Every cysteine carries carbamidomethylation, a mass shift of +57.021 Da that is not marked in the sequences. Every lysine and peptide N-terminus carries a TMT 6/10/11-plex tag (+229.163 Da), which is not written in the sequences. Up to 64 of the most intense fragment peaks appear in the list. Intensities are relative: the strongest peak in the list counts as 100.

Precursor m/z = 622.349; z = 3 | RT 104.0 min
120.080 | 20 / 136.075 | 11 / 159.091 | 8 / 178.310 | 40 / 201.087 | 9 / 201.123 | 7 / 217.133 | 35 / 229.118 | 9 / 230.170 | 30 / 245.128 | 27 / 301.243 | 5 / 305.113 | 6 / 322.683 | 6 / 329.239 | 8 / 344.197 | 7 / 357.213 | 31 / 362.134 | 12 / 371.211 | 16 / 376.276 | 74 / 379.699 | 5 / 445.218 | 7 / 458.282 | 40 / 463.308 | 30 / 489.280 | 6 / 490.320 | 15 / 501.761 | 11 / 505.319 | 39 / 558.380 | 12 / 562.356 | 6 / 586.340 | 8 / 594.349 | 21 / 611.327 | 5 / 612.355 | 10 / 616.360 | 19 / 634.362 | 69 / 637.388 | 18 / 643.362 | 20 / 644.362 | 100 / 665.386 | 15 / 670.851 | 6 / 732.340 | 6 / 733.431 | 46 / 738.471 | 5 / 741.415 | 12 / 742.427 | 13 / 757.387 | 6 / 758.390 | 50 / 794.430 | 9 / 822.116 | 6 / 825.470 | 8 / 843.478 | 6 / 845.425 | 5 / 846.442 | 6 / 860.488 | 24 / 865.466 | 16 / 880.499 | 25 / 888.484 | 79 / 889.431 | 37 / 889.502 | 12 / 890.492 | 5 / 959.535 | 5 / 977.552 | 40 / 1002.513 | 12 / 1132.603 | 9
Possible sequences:
* VEWPFPFVEEK, probability 0.99
Modified residues: only the fixed ones
Elemental formula: C86[13C]8H135N15[15N]2O22
Explained intensity: 57%
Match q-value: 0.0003
Residues the ladder does not order: none
Fragment assignments: {"120.080": "Imm-F", "159.091": "Imm-W", "201.123": "internal-VE-CO", "217.133": "internal-PF-CO", "229.118": "internal-VE", "230.170": "intact tag", "245.128": "internal-PF", "301.243": "a1", "329.239": "b1", "344.197": "internal-PFV", "376.276": "y1", "458.282": "b2", "489.280": "y6^2", "505.319": "y2", "634.362": "y3", "644.362": "b3", "733.431": "y4", "741.415": "b4", "860.488": "a5", "880.499": "y5", "888.484": "b5", "959.535": "y6-H2O", "977.552": "y6", "1132.603": "b7"}

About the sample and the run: The sample material stems from Arabidopsis thaliana. Sample conditions: strain: Col-4; material: seedlings; genotype: wild type; medium: half-strength Murashige and Skoog, 1% sucrose, agar; fraction: 5. The peptides result from digestion with trypsin. The spectra come from Orbitrap Fusion Lumos, and fragmentation was by HCD.